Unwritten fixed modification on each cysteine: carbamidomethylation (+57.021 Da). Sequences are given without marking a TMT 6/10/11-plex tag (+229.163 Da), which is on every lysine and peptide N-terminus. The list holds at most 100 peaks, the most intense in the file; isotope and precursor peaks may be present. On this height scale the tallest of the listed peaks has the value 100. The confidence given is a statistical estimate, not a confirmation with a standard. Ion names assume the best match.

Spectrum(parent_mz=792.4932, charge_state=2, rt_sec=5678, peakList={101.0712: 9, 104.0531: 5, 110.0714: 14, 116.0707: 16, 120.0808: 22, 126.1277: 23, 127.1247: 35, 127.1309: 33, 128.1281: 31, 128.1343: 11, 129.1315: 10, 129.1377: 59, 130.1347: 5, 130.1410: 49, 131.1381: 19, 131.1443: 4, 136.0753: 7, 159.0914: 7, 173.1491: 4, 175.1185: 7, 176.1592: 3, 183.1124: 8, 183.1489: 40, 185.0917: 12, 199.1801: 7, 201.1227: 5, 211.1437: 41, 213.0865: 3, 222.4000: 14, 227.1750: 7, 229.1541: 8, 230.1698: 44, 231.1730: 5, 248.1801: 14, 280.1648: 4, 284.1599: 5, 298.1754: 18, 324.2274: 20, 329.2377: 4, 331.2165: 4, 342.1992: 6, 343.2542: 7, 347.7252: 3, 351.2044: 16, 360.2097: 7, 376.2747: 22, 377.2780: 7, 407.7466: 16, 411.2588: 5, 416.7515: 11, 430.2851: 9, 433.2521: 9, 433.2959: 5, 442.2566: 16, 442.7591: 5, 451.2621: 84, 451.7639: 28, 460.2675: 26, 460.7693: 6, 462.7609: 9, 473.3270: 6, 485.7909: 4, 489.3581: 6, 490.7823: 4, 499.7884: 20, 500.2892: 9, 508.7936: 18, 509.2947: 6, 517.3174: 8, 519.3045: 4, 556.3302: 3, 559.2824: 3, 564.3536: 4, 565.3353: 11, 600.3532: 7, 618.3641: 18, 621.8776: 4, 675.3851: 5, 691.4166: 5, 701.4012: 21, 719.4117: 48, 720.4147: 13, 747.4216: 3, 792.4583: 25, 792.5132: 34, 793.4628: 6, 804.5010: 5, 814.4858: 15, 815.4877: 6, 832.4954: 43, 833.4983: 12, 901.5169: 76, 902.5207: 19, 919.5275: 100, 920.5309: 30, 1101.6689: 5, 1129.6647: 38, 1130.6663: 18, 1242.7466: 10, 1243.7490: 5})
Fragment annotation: y1 (116.0707), y2 (229.1541), b1 (331.2165), b2 (430.2851), b3 (517.3174), b4 (618.3641), b5 (719.4117), b6 (832.4954), b7 (919.5275), b9 (1129.6647), b10 (1242.7466), y2-H2O (211.1437), y3-H2O (324.2274), b4-H2O (600.3532), b5-H2O (701.4012), b6-H2O (814.4858), b7-H2O (901.5169), a5 (691.4166), a6 (804.5010), a9 (1101.6689), ISP-H2O internal (280.1648), ISP internal (298.1754), ISPL internal (411.2588), whole tag (230.1698), reporter (126.1277), reporter (127.1247), reporter (127.1309), reporter (128.1281), reporter (128.1343), reporter (129.1315), reporter (129.1377), reporter (130.1347), reporter (130.1410), reporter (131.1381), reporter (131.1443), whole tag isotope (231.1730), b5 isotope (720.4147), b6-H2O isotope (815.4877), b6 isotope (833.4983), b7-H2O isotope (902.5207), b7 isotope (920.5309), b9 isotope (1130.6663), b10 isotope (1243.7490)
Proposed peptide: TVSTTISPLLLIP
Estimated confidence: 99%
Chemical formula: C71[13C]4H131N14[15N]O21
Theoretical neutral mass: 1582.9749 Da
Backbone bonds with an ion: 11 of 12
Protein: Arachidonate 5-lipoxygenase-activating protein (Alox5ap, P30355)
Protein positions: 149-161
Precursor neutral mass: 1582.972 Da
Stretches of unproven order: P8-L9

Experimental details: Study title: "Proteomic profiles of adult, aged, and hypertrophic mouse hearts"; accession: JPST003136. The sample originates from Mus musculus. Protein cleavage by trypsin. MS2 spectra: HCD, acquired on Q Exactive.